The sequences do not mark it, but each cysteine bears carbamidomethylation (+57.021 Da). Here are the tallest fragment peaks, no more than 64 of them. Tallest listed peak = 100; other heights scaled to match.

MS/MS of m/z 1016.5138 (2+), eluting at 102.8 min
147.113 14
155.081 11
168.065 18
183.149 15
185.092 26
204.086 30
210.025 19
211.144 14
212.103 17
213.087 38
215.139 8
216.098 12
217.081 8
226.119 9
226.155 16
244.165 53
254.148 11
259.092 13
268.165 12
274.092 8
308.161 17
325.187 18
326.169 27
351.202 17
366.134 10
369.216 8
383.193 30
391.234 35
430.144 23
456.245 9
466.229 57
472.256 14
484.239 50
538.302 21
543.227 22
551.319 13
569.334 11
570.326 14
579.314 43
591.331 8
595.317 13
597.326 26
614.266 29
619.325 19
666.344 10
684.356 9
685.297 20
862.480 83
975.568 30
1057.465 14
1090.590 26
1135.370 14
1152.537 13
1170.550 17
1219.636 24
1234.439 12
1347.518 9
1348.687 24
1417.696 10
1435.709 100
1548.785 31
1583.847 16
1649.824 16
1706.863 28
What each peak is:
147.11 → y1
244.17 → y2
391.23 → y3
538.30 → y4
862.48 → y7
975.57 → y8
1090.59 → y9
1219.64 → y10
1348.69 → y11
1435.71 → y12
1548.79 → y13
1706.86 → y15
213.09 → b2
326.17 → b3
383.19 → b4
484.24 → b5
597.33 → b6
684.36 → b7
1057.47 → b10
1170.55 → b11
226.16 → y2-H2O
1417.70 → y12-H2O
308.16 → b3-H2O
466.23 → b5-H2O
579.31 → b6-H2O
666.34 → b7-H2O
1152.54 → b11-H2O
185.09 → a2
456.25 → a5
183.15 → internal-PL-CO
211.14 → internal-PL
212.10 → internal-PN
215.14 → internal-TI
217.08 → internal-SE
259.09 → internal-EE
268.17 → internal-PLG
325.19 → internal-LPN
369.22 → internal-PLGT
472.26 → internal-PNLF
619.33 → internal-PNLFF
Putative IDs: {"DPLGTISEEDLPNLFFPK": 0.99}
Molecular formula: C94H142N20O30 | Monoisotopic mass: 2031.0201 Da | Bond coverage: 14 of 17 | Source protein: Olfactomedin-like protein 1 (OLFML1, Q6UWY5) | Taxon: Homo sapiens | Order taken from the database: D1-P2, P12-L14

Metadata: Sample source (organism): Homo sapiens. Recorded for this sample: material: lung tissue; clinical group: adjacent non-malignant lung tissue; method: nanoLC-MS/MS, Q Exactive Plus, data-dependent, label-free. The method of fragmentation was HCD.